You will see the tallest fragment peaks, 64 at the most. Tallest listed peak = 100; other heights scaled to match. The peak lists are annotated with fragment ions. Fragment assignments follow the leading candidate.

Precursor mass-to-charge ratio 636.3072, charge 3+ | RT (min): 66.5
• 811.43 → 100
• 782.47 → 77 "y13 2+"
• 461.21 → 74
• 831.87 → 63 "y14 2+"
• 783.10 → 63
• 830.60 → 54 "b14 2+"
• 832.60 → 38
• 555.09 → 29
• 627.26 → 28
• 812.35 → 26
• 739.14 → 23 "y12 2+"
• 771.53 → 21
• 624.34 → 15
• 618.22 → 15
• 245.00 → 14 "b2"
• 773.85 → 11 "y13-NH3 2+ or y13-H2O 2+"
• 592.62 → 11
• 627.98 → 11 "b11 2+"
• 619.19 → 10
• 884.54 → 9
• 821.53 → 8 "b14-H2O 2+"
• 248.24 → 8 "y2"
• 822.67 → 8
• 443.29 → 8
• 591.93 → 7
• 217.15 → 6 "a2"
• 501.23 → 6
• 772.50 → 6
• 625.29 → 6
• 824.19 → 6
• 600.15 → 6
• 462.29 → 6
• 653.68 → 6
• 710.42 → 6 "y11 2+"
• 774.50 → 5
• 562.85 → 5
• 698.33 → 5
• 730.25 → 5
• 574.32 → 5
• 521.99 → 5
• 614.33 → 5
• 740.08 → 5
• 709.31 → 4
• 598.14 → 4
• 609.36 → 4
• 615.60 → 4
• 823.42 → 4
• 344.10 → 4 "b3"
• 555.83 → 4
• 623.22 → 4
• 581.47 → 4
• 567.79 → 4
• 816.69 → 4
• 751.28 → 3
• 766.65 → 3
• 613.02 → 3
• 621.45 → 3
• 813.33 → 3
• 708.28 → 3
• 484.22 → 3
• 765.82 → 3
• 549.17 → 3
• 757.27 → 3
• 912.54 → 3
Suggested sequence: DEVSGNNLYVYYIETK
Match confidence: probable, 90%
Next best: nothing close
Modifications: none
Theoretical neutral mass: 1905.8996 Da
Precursor error: +0.1 ppm
Intensity explained: 32%
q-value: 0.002
Precursor neutral mass: 1905.900 Da

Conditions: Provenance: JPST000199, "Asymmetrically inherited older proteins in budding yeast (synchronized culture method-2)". The origin of the sample is Saccharomyces cerevisiae. Recorded for this sample: run type: fraction series; material: daughter cells; time: one synchronized cell cycle from virgin G1 cells; fraction: 8. Enzyme: trypsin. The peptides were measured on LTQ Orbitrap. Fragment tolerance: 0.5 m/z.